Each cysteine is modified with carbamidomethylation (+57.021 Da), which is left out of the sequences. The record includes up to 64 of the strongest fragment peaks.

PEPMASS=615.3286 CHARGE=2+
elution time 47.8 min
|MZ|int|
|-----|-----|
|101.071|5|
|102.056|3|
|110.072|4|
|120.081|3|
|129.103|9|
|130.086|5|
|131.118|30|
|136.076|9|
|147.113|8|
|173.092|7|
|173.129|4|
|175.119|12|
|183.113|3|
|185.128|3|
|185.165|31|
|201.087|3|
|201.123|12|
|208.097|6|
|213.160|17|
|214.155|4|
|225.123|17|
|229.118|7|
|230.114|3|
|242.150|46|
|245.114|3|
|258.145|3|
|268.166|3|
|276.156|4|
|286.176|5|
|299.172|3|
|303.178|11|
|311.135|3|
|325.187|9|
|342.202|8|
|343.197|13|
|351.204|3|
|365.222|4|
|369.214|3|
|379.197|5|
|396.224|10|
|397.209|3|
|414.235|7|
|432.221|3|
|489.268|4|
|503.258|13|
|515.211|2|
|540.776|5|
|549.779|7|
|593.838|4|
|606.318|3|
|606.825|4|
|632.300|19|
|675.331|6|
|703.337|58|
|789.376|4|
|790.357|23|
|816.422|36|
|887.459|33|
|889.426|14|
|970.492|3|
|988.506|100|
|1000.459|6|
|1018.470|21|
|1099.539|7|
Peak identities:
| m/z | ion |
|---|---|
| 175.119 | y1 |
| 303.178 | y2 |
| 432.221 | y3 |
| 503.258 | y4 |
| 632.300 | y5 |
| 703.337 | y6 |
| 816.422 | y7 |
| 887.459 | y8 |
| 988.506 | y9 |
| 242.150 | b2 |
| 343.197 | b3 |
| 414.235 | b4 |
| 970.492 | y9-H2O |
| 1099.539 | y10-NH3 |
| 549.779 | y10-H2O^2 |
| 225.123 | b2-NH3 |
| 325.187 | b3-H2O |
| 396.224 | b4-H2O |
| 397.209 | b4-NH3 |
| 214.155 | a2 |
| 606.318 | precursor-H2O^2 |
| 173.092 | internal-TA |
| 185.128 | internal-AI |
| 201.087 | internal-AE |
| 230.114 | internal-QT |
| 268.166 | internal-TAI-H2O |
| 286.176 | internal-TAI |
| 101.071 | immonium Q |
| 102.056 | immonium E |
| 606.825 | precursor-H2O^2 M+1 |
First choice: LQTAIAEAEQR, 99%
Modifications: none; Elemental formula: C51H88N16O19; Matched intensity: 62%; Neutral mass: 1228.643 Da; Order not shown by the fragments: L1-Q2

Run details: Sample organism: Homo sapiens. The sample: material: saliva; clinical group: healthy; fraction: 8. Dissociation method: HCD.